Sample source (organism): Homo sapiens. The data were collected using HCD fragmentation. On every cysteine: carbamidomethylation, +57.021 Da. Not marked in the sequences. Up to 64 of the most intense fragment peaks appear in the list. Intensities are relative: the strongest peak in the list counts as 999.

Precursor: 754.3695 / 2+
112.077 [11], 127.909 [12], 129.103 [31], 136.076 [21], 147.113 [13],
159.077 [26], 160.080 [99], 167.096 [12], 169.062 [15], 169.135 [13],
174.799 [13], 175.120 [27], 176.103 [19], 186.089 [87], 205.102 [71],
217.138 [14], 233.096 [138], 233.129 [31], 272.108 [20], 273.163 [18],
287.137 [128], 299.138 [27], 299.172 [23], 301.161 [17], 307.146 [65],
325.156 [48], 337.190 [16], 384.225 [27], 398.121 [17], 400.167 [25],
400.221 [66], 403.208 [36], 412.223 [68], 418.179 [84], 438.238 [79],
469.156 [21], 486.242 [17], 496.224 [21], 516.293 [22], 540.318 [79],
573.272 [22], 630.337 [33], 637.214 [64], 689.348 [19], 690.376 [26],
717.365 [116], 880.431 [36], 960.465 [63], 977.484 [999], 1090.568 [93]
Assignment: MTGQLPYSNINNR
Estimated confidence: fairly high
Alternative assignments: n/a
Modified residues: none
Bond coverage: 9 of 12
Taxon: Homo sapiens
Observed mass: 1506.724 Da
Order taken from the database: M1-T2, G3-Q4
Identified fragments:
- y8, 977.48
- b2, 233.10
- internal TGQ, 287.14
- y6, 717.37
- y9, 1090.57
- internal GQ, 186.09
- b4, 418.18
- a2, 205.10
- internal TGQL, 400.22
- y8-NH3, 960.47
- y7, 880.43
- y3, 403.21
- y5, 630.34
- y1, 175.12
- internal TG, 159.08
- b4-H2O, 400.17
- internal GQL, 299.17
- y4, 516.29
- Imm-Y, 136.08
- b3-H2O, 272.11